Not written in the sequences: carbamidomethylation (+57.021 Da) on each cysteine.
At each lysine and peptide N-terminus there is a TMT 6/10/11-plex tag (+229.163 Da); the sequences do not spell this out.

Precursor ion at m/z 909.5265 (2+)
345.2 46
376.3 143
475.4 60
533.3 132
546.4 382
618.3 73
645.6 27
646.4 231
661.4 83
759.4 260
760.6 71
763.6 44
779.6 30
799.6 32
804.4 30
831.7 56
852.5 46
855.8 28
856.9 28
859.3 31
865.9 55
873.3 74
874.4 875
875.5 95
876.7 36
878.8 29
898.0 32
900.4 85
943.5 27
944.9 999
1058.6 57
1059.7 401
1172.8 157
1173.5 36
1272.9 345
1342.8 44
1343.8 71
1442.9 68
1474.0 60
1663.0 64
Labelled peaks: b1 at 345.2, y1 at 376.3, y2 at 475.4, b3 at 533.3, y3 at 546.4, a4 at 618.3, b4 at 646.4, y4 at 661.4, b5 at 759.4, b6 at 874.4, b6 13C at 875.5, prec-H2O++ at 900.4, y7 at 944.9, b8 at 1058.6, y8 at 1059.7, y9 at 1172.8, y11 at 1342.8, b11 at 1343.8, b12 at 1442.9, y12 at 1474.0
Matches:
1) DMGIIN[+0.9840]ALVDAVK, near certain, 98%
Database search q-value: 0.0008
Protein match: Formimidoyltransferase-cyclodeaminase (PAPYR_10839, A0ABQ8U6W1)
Residues: 16-28
Organism: Paratrimastix pyriformis
Observed mass: 1817.038 Da
Order taken from the database: A7-L8

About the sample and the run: The sample was obtained from Paratrimastix pyriformis. Conditions of this sample: material: cells; tmt channels: differential centrifugation subcellular fractions (LOPIT). Peptides were generated by digestion with trypsin. Instrument: Orbitrap Fusion, CID. Fragments were measured at unit resolution, so match them within 0.5 m/z.